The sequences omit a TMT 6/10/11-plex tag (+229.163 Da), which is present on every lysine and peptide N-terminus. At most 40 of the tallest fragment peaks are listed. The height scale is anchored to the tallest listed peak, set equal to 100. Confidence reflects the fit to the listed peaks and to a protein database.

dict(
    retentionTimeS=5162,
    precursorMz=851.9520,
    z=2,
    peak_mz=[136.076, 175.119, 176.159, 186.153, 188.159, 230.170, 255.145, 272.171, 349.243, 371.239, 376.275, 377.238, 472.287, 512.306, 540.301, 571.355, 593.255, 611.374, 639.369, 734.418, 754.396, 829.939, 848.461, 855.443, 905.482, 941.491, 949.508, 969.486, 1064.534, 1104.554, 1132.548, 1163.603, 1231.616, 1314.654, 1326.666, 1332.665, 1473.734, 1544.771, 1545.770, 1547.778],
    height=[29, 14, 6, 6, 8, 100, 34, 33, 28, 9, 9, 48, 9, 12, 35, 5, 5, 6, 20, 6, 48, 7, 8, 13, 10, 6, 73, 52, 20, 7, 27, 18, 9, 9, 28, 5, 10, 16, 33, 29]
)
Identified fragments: immonium Y (136.08), y1 (175.12), tag ion (230.17), y2-NH3 (255.15), y2 (272.17), a1 (349.24), y3 (371.24), b1 (377.24), y4 (472.29), a2 (512.31), b2 (540.30), y5 (571.36), a3 (611.37), b3 (639.37), y6 (734.42), b4 (754.40), y7 (848.46), b5 (855.44), a6 (941.49), y8 (949.51), b6 (969.49), y9 (1064.53), a7 (1104.55), b7 (1132.55), y10 (1163.60), b8 (1231.62), b9-H2O (1314.65), y11 (1326.67), b9 (1332.67)
Best candidate: FYVDTNYVTVPR, very high
Modified residues: only the fixed ones; Elemental formula: C77[13C]4H120N17[15N]O22; Calculated mass: 1701.8929 Da; Error: -2.0 ppm; Share of listed intensity explained: 84%; Bonds covered: 11 of 11; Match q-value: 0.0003; Source protein: Brahma associated protein 55kD (Bap55, Q7K012); Protein positions: 73-84; Precursor neutral mass: 1701.889 Da; Residues whose order the peaks leave open: none

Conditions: The sample is from Drosophila melanogaster. Experimental condition: run type: fraction series; strain: w1118; material: thorax (skeletal muscle), male; mixed conditions: age 1 week and 8 weeks; fraction: 3. The protein sample was treated with trypsin for digestion. The peptide ions were fragmented by HCD; the mass spectrometer was Orbitrap Fusion.